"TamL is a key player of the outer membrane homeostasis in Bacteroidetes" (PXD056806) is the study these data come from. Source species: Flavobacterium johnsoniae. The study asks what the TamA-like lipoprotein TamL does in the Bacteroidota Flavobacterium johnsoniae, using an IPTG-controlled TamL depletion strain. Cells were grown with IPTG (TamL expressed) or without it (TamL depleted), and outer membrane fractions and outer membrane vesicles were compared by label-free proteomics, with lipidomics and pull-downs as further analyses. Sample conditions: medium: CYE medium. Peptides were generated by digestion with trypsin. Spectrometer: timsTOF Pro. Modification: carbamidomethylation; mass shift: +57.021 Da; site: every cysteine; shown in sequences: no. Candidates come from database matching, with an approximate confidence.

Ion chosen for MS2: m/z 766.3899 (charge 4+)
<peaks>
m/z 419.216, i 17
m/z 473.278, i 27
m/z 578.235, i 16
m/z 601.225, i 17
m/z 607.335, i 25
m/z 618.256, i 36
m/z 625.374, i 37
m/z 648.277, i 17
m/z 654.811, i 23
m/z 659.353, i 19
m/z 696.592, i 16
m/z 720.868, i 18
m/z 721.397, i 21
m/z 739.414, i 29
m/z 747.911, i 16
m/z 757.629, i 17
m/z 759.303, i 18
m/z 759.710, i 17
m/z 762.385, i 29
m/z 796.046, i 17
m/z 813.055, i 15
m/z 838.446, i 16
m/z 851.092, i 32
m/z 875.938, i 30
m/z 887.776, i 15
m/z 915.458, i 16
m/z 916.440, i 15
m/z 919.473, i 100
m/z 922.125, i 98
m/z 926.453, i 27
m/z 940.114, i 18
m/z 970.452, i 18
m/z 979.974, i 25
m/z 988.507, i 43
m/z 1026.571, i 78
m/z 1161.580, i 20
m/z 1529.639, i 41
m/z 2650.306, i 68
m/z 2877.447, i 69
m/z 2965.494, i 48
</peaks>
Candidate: VSLNVNNITNKDYFNGGWSTVNPQKPR
P(correct): 90%
Monoisotopic mass: 3061.5370 Da
Explained intensity: 21%
Bond coverage: 7 of 26
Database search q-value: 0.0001
Annotated peaks:
1026.571,y9
988.507,y26^3
625.374,y5
875.938,y15^2
739.414,y6
1161.580,y20^2
720.868,y13^2